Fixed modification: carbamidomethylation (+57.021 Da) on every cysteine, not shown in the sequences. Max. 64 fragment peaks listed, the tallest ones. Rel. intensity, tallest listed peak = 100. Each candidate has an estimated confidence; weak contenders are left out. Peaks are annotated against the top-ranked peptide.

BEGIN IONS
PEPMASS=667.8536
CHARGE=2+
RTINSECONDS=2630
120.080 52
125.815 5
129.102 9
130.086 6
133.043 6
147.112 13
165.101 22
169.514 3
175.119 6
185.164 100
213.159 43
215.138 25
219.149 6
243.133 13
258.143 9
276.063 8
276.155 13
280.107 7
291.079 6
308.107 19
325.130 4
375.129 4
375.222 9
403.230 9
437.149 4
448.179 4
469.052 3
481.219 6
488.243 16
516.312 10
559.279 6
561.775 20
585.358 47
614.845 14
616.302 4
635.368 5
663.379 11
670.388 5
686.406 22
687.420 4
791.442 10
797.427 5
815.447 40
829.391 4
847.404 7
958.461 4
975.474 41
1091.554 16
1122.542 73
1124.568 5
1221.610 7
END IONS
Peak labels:
  147.11 y1 +K
  276.16 y2 +E
  375.22 y3 +V
  585.36 y5 +PL
  686.41 y6 +T
  815.45 y7 +E
  975.47 y8 +C
  488.24 y8++
  1122.54 y9 +F
  561.78 y9++
  1221.61 y10 +V
  213.16 b2 +LV
  847.40 b7
  129.10 y1-H2O
  130.09 y1-NH3
  258.14 y2-H2O
  829.39 b7-H2O
  185.16 a2
  308.11 int. FC
  437.15 int. FCE
  120.08 imm F
  133.04 imm C(cam)
Match: LVFCETPLVEK
ID confidence: almost certain, 99%
Chemical formula: C61H99N13O18S | Theoretical neutral mass: 1333.6952 Da | Mass error: -1.9 ppm | Explained intensity: 71% | From protein: Geranylgeranyl transferase type-2 subunit alpha (CELE_M57.2, Q9TYY0) | Protein positions: 552-562 | Organism: Caenorhabditis elegans | Measured neutral mass: 1333.693 Da

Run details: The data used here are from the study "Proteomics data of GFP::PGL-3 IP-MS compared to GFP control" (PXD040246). Material from Caenorhabditis elegans was analysed. Sample details: material: embryos; treatment: heat stress (26 °C); extract: GFP-Trap immunoprecipitation. Digestion protease: trypsin. Run on Orbitrap Exploris 480, fragmented with HCD.